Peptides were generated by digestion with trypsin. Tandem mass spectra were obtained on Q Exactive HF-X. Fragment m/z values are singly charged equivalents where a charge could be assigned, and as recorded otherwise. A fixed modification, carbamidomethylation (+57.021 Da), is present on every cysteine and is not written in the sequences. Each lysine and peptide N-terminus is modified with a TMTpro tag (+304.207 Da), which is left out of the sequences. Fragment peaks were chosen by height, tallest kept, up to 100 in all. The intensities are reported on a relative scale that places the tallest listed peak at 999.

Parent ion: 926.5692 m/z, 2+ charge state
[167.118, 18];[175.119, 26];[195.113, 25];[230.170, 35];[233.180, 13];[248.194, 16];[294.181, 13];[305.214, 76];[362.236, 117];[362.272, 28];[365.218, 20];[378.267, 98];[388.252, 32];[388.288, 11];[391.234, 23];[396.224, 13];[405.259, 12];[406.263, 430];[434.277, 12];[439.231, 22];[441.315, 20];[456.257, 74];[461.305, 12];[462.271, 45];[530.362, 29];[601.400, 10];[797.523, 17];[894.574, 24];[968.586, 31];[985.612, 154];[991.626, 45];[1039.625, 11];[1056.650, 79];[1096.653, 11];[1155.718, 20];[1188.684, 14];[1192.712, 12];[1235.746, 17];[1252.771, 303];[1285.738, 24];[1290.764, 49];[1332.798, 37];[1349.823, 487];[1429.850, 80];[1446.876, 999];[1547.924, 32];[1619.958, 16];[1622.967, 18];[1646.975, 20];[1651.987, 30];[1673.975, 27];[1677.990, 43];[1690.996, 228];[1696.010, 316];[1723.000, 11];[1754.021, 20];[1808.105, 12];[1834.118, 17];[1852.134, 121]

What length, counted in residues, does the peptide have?
Residues: 12.

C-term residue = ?
Residue: arginine (R).

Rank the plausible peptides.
{"TPPPVAPKPPSR": "99%"}

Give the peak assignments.
* 175.119 = y1 +R
* 456.257 = y4 +PPS
* 985.612 = y6 +PK
* 1056.650 = y7 +A
* 1155.718 = y8 +V
* 1252.771 = y9 +P
* 1349.823 = y10 +P
* 1446.876 = y11 +P
* 406.263 = b1 +T
* 439.231 = y4-17
* 968.586 = y6-17
* 1039.625 = y7-17
* 1235.746 = y9-17
* 1332.798 = y10-17
* 1429.850 = y11-17
* 378.267 = a1
* 1852.134 = precursor
* 167.118 = PP-28 internal
* 195.113 = PP internal
* 294.181 = PPV internal
* 365.218 = PPVA internal
* 391.234 = PPPV internal
* 462.271 = PPPVA internal
* 530.362 = PK internal
* 601.400 = APK internal
* 797.523 = PVAPK internal
* 894.574 = PPVAPK internal
* 305.214 = tag ion

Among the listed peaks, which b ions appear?
b1.

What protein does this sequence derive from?
Synaptopodin 2-like protein (SYNPO2L, Q9H987), residues 721 to 732.

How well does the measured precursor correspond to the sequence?
Since the calculated m/z is 926.5687, the error works out to +0.6 ppm.

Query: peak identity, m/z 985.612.
The peak at m/z 985.612 is the ion y6, which here means the last 6 residues (PKPPSR), charge 1+.